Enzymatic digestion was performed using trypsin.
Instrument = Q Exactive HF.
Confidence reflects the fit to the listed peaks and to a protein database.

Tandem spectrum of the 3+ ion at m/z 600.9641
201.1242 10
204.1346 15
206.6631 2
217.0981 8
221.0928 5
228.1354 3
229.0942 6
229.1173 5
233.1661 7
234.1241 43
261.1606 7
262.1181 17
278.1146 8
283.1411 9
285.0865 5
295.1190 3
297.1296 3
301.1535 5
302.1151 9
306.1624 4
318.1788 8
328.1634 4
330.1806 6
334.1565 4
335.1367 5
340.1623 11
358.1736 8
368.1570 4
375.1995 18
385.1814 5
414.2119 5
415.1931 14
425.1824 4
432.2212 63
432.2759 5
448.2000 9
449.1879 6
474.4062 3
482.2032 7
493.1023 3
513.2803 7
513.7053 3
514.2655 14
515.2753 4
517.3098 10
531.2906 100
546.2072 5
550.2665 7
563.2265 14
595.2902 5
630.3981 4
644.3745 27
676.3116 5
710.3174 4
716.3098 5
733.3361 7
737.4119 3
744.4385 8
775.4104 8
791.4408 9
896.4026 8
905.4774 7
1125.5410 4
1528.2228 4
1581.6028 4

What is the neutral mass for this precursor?
Multiplying (m/z − 1.00728) by 3 gives a neutral mass of 1799.870 Da.

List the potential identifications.
NFWDIGYNFIVGGNGK
Chance of being right: 99%
Not ruled out: -

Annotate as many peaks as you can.
internal DI-CO = 201.1242, y(2) = 204.1346, internal GY = 221.0928, internal GGN = 229.0942, internal DI = 229.1173, internal FI-CO = 233.1661, a(2) = 234.1241, internal FI = 261.1606, b(2) = 262.1181, internal YN = 278.1146, y(3)-NH3 = 301.1535, internal WD = 302.1151, internal FW-CO = 306.1624, y(3) = 318.1788, internal VGGN = 328.1634, internal FW = 334.1565, internal GYN = 335.1367, y(4)-NH3 = 358.1736, y(4) = 375.1995, y(5)-NH3 = 415.1931, internal YNF = 425.1824, y(5) = 432.2212, b(3) = 448.2000, internal GYNF = 482.2032, y(6)-NH3 = 514.2655, y(6) = 531.2906, b(4) = 563.2265, prec-NH3+++ = 595.2902, y(7) = 644.3745, b(5) = 676.3116, b(6)-NH3 = 716.3098, b(6) = 733.3361, y(8) = 791.4408, b(7) = 896.4026, y(9) = 905.4774

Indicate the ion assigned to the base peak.
The peak at m/z 531.2906 comes from y(6), that is, the last 6 residues (VGGNGK), charge 1+.

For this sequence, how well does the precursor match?
The m/z calculates to 600.9616, so the error is +4.1 ppm.

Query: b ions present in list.
b2, b3, b4, b5, b6 and b7.

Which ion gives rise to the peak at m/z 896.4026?
The ion observed at m/z 896.4026 is b(7). It represents the first 7 residues (NFWDIGY), charge 1+.